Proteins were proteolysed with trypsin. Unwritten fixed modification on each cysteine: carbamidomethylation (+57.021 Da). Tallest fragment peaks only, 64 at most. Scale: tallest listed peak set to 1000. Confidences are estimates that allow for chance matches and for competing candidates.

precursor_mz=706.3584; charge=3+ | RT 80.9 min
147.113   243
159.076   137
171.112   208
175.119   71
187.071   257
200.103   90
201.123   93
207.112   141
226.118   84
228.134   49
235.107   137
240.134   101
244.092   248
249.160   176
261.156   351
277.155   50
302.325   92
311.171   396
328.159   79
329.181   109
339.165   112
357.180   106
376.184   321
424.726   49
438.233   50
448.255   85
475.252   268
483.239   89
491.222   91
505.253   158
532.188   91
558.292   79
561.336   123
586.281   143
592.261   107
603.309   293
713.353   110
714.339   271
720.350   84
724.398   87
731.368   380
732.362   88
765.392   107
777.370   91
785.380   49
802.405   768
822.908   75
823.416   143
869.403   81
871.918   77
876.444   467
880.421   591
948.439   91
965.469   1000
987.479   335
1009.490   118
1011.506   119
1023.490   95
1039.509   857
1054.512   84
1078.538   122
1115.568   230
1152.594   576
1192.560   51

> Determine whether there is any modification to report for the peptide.
No reportable modification.

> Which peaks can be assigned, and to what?
y1 147.113; b2 171.112; AQ internal 200.103; YA-CO internal 207.112; QV internal 228.134; YA internal 235.107; YI-CO internal 249.160; y2 261.156; YI internal 277.155; AQQ internal 328.159; y6-H2O²⁺ 357.180; y3 376.184; YKGV internal 448.255; y4 475.252; y8²⁺ 483.239; YAQQ internal 491.222; y5-NH3 586.281; b5 592.261; y5 603.309; y6-H2O 713.353; y6-NH3 714.339; b6 720.350; y6 731.368; b7 777.370; y7-NH3 785.380; y7 802.405; b8 876.444; y8-NH3 948.439; y8 965.469; b9 1039.509; b10 1152.594

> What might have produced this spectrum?
GLEEYKGVYIYAQQVDNK
Posterior probability: 99%